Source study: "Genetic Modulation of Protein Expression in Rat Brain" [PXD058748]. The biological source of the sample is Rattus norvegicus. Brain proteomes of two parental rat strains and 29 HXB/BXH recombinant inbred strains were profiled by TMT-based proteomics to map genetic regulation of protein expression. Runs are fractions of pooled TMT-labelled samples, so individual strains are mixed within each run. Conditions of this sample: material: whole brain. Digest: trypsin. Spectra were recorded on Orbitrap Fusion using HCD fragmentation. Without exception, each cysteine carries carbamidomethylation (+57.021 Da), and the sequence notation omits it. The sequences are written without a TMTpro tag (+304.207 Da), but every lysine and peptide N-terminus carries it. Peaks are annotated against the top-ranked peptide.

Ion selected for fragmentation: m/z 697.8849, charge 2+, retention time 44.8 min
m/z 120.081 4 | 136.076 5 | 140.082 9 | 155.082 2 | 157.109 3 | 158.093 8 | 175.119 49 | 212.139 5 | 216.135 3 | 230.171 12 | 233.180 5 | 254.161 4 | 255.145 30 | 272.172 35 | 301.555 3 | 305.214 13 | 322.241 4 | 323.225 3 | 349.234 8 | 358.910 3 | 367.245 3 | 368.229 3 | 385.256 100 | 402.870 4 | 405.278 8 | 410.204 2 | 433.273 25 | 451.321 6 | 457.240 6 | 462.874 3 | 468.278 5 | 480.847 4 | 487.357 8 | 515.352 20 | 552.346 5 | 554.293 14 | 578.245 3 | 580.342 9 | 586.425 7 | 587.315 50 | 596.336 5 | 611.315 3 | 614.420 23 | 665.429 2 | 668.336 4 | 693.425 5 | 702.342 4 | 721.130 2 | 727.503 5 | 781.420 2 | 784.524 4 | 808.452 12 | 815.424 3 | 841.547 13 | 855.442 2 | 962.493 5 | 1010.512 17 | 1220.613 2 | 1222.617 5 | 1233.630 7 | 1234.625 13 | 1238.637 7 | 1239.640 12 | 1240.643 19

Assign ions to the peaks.
175.12 = y1 +R | 272.17 = y2 +P | 385.26 = y3 +I | 587.32 = y5 +SD | 702.34 = y6 +D | 815.42 = y7 +L | 962.49 = y8 +F | 433.27 = b1 +Q | 580.34 = b2 +F | 693.43 = b3 +L | 808.45 = b4 +D | 1010.51 = b6 +SD | 157.11 = y1-H2O | 158.09 = y1-NH3 | 254.16 = y2-H2O | 255.15 = y2-NH3 | 367.25 = y3-H2O | 368.23 = y3-NH3 | 405.28 = a1 | 552.35 = a2 | 665.43 = a3 | 120.08 = imm(F) | 305.21 = intact tag

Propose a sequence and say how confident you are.
QFLDSDIPR
Probability correct: 0.99

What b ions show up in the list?
b1, b2, b3, b4 and b6.

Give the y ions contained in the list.
y1, y2, y3, y5, y6, y7 and y8.

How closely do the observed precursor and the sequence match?
Theory gives m/z 697.8836; the error is then +1.9 ppm.